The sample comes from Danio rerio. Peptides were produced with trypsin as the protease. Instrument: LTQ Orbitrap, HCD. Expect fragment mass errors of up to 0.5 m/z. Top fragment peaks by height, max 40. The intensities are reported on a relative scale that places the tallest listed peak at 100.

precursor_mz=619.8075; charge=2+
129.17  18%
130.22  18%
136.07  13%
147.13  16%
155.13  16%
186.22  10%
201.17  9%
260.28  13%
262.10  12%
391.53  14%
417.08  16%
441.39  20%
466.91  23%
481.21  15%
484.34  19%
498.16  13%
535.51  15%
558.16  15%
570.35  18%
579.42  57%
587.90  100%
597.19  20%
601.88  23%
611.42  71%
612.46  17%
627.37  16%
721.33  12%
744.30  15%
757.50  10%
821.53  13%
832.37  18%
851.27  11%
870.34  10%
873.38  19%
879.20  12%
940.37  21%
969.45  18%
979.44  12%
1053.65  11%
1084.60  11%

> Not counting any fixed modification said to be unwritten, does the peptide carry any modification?
Yes, an acetaldehyde adduct on the N-terminus and oxidation on M8.

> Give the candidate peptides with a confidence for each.
[Delta:H(2)C(2)]-KDVDNAYM[Oxidation]IK, 90%

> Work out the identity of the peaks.
b4 484.34
b7 832.37
y8 969.45
y4 570.35
y1-H2O 129.17
b1 155.13
y1 147.13
y2 260.28
imm. Y 136.07
b8 979.44
y9 1084.60
y7 870.34